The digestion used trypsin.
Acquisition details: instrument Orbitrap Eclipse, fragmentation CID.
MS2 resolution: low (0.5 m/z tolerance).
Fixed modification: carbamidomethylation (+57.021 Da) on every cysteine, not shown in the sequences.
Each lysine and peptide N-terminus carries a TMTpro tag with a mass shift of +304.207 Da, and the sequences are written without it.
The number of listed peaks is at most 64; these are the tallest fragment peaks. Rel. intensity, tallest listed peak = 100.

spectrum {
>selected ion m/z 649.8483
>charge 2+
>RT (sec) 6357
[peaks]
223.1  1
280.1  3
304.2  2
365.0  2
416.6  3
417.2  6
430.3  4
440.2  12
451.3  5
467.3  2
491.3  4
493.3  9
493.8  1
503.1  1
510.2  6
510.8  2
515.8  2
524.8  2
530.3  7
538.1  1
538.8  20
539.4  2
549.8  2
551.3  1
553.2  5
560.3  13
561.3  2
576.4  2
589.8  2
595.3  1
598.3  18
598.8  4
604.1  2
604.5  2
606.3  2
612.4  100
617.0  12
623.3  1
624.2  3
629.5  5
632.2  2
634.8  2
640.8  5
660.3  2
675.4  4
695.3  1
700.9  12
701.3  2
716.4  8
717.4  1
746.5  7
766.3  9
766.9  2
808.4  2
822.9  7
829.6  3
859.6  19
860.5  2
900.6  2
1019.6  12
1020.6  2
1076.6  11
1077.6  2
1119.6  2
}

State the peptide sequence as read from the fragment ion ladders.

Precursor neutral mass is 1297.682 Da (m/z 649.8483, charge state 2+).

y series | from C-terminus | start H2O + H+ (19.018):
y2 223.1: +204.1 = possibly F + G, or G + M(+15.99) (order not shown)
y3 280.1: +57.0 = G
y4 440.2: +160.1 = C(+57.02)
y5 553.2: +113.0 = L/I
y6 624.2: +71.0 = A
End of the y ladder to MH+: 674.5 = an open gap

From a start of one proton (1.007), the b ions read from the N-terminal end:
b1 491.3: +490.3 = W with the terminal +304.21
b2 604.5: +113.2 = L/I
b3 675.4: +70.9 = A
b4 746.5: +71.1 = A
b5 859.6: +113.1 = L/I
b6 1019.6: +160.0 = C(+57.02)
b7 1076.6: +57.0 = G
Mass difference, last b ion to MH+ minus H2O: 204.1 = possibly F + G, or G + M(+15.99) (order not shown)

Combined: WLAALCG[204.1]. These steps give only the mass of each gap. Mass does not tell L from I, so L stands for either.

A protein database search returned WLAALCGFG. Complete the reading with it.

204.1 = FG (calculated 204.090)
Total: 1297.681 Da calculated, 1297.682 Da from the precursor.

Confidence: 99%
Ion assignments: 223.1 -> y2; 280.1 -> y3; 440.2 -> y4; 491.3 -> b1; 553.2 -> y5; 604.5 -> b2; 624.2 -> y6; 640.8 -> precursor-18^2; 675.4 -> b3; 746.5 -> b4; 859.6 -> b5; 860.5 -> b5+i; 1019.6 -> b6; 1020.6 -> b6+i; 1076.6 -> b7; 1077.6 -> b7+i